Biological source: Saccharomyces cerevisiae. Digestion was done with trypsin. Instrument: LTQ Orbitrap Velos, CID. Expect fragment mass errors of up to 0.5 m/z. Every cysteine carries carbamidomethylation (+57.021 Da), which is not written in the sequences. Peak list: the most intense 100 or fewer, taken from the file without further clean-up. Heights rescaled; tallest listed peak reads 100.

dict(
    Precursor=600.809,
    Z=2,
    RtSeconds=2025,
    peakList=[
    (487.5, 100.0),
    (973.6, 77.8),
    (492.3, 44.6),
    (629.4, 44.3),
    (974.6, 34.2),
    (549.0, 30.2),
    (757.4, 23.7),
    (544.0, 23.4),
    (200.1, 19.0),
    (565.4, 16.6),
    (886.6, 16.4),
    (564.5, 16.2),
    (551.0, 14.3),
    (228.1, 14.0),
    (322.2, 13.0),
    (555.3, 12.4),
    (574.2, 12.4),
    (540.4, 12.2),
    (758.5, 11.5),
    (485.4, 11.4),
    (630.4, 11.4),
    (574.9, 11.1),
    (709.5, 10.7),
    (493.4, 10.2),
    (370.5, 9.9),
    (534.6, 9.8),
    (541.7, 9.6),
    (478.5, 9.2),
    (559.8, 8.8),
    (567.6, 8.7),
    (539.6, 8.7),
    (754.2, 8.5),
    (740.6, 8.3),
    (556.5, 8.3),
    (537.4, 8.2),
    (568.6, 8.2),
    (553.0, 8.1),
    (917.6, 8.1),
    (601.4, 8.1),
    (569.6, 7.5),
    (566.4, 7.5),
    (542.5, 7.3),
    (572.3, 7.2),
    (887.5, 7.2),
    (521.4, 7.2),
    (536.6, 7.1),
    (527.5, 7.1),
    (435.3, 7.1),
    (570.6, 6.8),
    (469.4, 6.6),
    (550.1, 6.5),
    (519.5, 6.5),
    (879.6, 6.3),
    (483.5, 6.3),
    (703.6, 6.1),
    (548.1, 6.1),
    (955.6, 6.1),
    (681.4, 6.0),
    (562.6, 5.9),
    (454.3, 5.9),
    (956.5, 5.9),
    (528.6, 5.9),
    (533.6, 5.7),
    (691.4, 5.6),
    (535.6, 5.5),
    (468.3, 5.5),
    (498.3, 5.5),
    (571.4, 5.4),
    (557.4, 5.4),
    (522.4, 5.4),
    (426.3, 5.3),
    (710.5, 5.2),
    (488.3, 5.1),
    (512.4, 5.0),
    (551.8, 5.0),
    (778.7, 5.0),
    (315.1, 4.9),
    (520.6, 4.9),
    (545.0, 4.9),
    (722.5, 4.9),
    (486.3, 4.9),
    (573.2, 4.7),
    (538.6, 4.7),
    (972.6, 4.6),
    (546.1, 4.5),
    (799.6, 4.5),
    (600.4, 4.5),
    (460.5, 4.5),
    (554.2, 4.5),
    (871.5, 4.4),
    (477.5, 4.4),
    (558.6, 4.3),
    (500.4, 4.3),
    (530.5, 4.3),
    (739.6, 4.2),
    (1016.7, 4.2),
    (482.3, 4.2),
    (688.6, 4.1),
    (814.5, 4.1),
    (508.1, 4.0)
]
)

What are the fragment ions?
200.1  a2
228.1  b2
322.2  y2
426.3  b4-H2O
435.3  y3
487.5  y8^2
492.3  y4
493.4  y4 isotope
544.0  y9^2
555.3  b5-NH3
572.3  b5
629.4  y5
630.4  y5 isotope
681.4  a6
691.4  b6-H2O
709.5  b6
710.5  b6 isotope
757.4  y6
758.5  y6 isotope
879.6  b8
886.6  y7
887.5  y7 isotope
955.6  y8-H2O
973.6  y8
974.6  y8 isotope

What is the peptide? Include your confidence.
NISEQHGIFR
Estimated probability: 99%
Other candidates: none